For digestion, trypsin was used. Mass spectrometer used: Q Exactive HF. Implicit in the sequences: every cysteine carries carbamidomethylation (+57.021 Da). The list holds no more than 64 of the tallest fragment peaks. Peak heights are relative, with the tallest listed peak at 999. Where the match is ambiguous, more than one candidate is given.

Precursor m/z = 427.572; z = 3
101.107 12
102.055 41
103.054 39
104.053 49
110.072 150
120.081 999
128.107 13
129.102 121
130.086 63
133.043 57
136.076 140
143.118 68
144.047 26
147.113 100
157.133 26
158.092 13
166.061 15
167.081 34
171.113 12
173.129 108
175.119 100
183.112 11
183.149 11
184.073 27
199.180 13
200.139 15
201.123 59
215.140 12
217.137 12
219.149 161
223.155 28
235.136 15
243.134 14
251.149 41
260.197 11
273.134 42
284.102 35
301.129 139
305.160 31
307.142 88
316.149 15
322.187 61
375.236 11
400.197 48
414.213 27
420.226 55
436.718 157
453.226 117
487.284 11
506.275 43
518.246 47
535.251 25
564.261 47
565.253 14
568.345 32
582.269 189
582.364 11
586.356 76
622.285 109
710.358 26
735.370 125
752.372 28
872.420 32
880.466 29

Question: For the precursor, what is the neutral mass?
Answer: 1279.694 Da. Working: subtract the proton mass 1.00728 from the m/z, then multiply by 3.

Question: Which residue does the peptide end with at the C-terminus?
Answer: Residue: arginine (R).

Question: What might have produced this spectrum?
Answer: KTVVTGIEMFR (very high)

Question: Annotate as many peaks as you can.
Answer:
  101.107 a1
  102.055 immonium E
  104.053 immonium M
  120.081 immonium F
  143.118 internal-GI-CO
  158.092 y1-NH3
  171.113 internal-GI
  173.129 internal-TV-CO
  175.119 y1
  183.112 internal-TV-H2O
  201.123 internal-TV
  215.140 internal-IE-CO
  243.134 internal-IE
  305.160 y2-NH3
  322.187 y2
  453.226 y3
  564.261 y4-H2O
  568.345 b6-H2O
  582.269 y4
  586.356 b6
  752.372 y6
Likely also present: FVYHLSDLCK, charge 3, m/z 427.88; its peaks: y1 147.113, y2 307.142, y3 420.226, y4 535.251, y5 622.285, y6 735.370